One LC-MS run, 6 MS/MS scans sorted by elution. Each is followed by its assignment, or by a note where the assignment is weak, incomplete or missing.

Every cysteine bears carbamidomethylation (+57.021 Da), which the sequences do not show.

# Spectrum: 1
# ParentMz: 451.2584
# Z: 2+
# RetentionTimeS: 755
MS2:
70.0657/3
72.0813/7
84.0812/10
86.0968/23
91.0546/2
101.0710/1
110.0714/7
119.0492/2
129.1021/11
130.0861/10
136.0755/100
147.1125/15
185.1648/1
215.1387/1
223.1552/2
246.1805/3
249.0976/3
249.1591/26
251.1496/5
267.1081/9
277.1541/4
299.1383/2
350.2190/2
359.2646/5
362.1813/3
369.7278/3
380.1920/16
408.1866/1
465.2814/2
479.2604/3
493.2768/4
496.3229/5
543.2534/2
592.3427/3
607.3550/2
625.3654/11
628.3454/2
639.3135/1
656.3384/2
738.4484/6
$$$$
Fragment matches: y_1 +K at 147.1125; y_2 +V at 246.1805; y_3 +L at 359.2646; b_5 at 543.2534; b_6 +L at 656.3384; y_1-H2O at 129.1021; y_1-NH3 at 130.0861; a_2 at 215.1387; a_6 at 628.3454; imm. V at 72.0813; imm. K-NH3 at 84.0812; imm. L/I at 86.0968
Possible peptides:
- ELGGWLVK: weak, 50%
Measured neutral mass: 900.502 Da

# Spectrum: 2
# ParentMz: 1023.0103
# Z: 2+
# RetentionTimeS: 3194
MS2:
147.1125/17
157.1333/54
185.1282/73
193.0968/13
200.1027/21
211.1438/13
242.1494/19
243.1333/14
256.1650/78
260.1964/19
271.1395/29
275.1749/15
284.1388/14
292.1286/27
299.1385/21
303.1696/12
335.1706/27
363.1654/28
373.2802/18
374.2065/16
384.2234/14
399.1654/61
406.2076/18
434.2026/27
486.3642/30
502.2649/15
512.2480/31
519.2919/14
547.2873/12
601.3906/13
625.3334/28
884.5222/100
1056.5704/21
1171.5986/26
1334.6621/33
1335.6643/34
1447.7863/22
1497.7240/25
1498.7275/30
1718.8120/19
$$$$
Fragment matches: no ion series assigned
Possible peptides: unassigned
Measured neutral mass: 2044.006 Da

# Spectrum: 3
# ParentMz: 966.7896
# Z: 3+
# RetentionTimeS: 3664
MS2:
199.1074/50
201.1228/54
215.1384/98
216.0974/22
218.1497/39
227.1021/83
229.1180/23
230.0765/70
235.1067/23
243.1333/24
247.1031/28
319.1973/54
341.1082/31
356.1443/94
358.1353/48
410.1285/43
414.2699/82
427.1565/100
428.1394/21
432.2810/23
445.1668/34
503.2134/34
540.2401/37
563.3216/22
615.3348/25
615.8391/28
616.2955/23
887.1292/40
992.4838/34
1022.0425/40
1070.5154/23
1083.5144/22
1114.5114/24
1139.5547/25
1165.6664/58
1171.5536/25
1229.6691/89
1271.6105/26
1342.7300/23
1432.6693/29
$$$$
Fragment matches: y_2 +AK at 218.1497; y_3 +T at 319.1973; y_4 +L at 432.2810; y_5 +M at 563.3216; y_9 at 1070.5154; y_18 2+ at 1114.5114; b_2 +DN at 230.0765; b_3 +Q at 358.1353; b_4 +S at 445.1668; y_2-NH3 at 201.1228; y_4-H2O at 414.2699; b_3-NH3 at 341.1082; b_4-H2O at 427.1565; b_4-NH3 at 428.1394; b_5-H2O at 540.2401
Possible peptides:
- DNQSIIYATFLHMFM(+15.99)YNTEMLTAK: weak, 60%
- DNQSIIYATFLHM(+15.99)FMYNTEMLTAK: very weak, 30%
Too few site-determining ions to place the modification firmly.
Measured neutral mass: 2897.347 Da

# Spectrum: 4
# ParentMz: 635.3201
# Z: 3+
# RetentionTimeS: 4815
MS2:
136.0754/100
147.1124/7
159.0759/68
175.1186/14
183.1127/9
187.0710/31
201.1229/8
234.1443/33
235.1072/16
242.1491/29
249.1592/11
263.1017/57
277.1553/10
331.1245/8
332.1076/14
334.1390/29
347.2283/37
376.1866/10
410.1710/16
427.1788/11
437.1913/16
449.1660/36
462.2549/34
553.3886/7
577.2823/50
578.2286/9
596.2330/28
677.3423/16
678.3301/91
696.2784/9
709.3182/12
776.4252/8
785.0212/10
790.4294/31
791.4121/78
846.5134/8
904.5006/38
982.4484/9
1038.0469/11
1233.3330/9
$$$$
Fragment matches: no ion series assigned
Possible peptides: no confident match
Measured neutral mass: 1902.938 Da

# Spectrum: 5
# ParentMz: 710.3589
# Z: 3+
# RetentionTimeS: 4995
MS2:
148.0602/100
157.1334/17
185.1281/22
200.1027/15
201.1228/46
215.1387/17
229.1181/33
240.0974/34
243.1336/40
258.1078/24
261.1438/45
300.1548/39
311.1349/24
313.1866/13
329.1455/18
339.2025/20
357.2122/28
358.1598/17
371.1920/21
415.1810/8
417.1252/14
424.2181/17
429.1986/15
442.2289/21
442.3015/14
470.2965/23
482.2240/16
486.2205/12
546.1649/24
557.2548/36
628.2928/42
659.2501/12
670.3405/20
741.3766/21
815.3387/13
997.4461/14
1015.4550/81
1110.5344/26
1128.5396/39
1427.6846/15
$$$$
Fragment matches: y_1 +E at 148.0602; y_2 +L at 261.1438; b_2 +LS at 201.1228; b_4 +VG at 357.2122; b_5 +I at 470.2965; b_10 at 1015.4550; b_11 +I at 1128.5396; b_14 +IAD at 1427.6846; y_2-H2O at 243.1336; y_4-H2O at 442.2289; b_4-H2O at 339.2025; b_10-H2O at 997.4461; b_11-H2O at 1110.5344; a_5 at 442.3015; internal IA-CO at 157.1334; internal IA at 185.1281; internal QA at 200.1027; internal DI at 229.1181; internal EQ-H2O at 240.0974; internal EQ at 258.1078; internal GIE at 300.1548; internal EQA-H2O at 311.1349; internal QAL at 313.1866; internal EQA at 329.1455; internal IED at 358.1598; internal LEQ at 371.1920; internal GIED at 415.1810; internal DADD at 417.1252; internal IEDA at 429.1986; internal DLEQ at 486.2205
Possible peptides:
- LSVGIEDADDIIADLEQALE: strong, 90%
Calculated monoisotopic mass: 2128.0423 Da | Bond coverage: 8 of 19 | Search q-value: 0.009 | Measured neutral mass: 2128.055 Da

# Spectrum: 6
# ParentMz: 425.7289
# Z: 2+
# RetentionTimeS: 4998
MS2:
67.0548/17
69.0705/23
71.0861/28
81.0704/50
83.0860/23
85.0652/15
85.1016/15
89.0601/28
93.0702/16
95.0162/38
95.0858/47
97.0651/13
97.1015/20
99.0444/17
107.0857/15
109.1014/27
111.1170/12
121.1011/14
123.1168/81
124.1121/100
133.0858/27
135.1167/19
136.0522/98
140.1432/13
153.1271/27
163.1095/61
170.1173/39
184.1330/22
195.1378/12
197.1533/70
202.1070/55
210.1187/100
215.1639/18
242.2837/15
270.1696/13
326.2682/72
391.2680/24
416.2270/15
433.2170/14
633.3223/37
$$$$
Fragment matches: no ion series assigned
Possible peptides: no confident match
Measured neutral mass: 849.443 Da

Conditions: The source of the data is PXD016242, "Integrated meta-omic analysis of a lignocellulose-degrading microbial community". The sample: organism: SEM1b microbial consortium (Ruminiclostridium thermocellum, Coprothermobacter proteolyticus, Methanothermobacter thermautotrophicus and others); material: cells from culture; medium: spruce cellulose medium; time: 18 h. The enzyme used for digestion was trypsin. Which instrument and fragmentation? Q Exactive and HCD.